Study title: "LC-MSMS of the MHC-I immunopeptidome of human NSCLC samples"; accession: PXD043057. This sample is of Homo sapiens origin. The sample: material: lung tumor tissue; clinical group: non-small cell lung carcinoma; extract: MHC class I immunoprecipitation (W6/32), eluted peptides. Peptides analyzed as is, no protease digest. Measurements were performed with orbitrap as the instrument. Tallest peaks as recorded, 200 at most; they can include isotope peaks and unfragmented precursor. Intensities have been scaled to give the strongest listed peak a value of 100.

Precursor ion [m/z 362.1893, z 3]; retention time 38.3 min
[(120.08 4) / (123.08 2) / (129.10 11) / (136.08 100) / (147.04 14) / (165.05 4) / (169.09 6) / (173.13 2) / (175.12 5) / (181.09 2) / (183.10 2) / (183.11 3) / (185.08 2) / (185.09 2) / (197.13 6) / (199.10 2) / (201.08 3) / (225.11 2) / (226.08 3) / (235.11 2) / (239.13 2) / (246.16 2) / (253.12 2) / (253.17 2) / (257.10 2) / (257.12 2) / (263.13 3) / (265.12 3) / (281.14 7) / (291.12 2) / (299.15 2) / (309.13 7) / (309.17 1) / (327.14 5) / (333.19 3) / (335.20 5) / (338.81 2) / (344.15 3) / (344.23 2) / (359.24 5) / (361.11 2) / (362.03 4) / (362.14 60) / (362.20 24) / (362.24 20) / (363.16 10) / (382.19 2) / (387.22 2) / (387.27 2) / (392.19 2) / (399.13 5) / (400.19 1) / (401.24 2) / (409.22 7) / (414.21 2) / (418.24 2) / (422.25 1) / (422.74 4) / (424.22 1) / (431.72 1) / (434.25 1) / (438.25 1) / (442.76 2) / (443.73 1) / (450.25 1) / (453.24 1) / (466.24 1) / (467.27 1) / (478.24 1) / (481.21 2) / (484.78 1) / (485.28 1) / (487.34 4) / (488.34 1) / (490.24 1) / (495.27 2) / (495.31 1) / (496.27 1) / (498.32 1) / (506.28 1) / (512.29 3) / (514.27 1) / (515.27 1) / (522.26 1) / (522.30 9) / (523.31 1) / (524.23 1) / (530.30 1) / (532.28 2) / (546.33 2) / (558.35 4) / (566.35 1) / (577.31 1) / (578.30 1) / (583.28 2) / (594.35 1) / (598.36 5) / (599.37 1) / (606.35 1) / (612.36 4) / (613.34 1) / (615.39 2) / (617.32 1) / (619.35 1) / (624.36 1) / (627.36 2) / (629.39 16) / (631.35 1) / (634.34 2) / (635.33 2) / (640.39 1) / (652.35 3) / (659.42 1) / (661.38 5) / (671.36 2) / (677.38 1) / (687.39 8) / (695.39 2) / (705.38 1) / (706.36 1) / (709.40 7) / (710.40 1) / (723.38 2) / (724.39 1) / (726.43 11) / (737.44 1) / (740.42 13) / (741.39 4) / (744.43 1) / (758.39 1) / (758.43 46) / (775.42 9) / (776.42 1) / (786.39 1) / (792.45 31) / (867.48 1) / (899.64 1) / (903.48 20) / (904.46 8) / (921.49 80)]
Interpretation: YENRIRAY (prob. 99%)
Modifications: none
Monoisotopic mass: 1083.5461 Da
Precursor mass error: -0.1 ppm
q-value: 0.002
From protein: Calcium uptake protein 1, mitochondrial (MICU1, Q9BPX6)
Protein positions: 114-121
Organism: Homo sapiens
Observed mass: 1083.546 Da
Explained peaks: 253.12 y2; 409.22 y3; 522.30 y4; 792.45 y6; 921.49 y7; 903.48 b7; 235.11 y2-18; 392.19 y3-17; 661.38 y5-17; 775.42 y6-17; 904.46 y7-17; 443.73 b7-17(2+); 265.12 a2; 382.19 int. ENR-18; 400.19 int. ENR; 136.08 immonium Y; 523.31 y4 isotope; 776.42 y6-17 isotope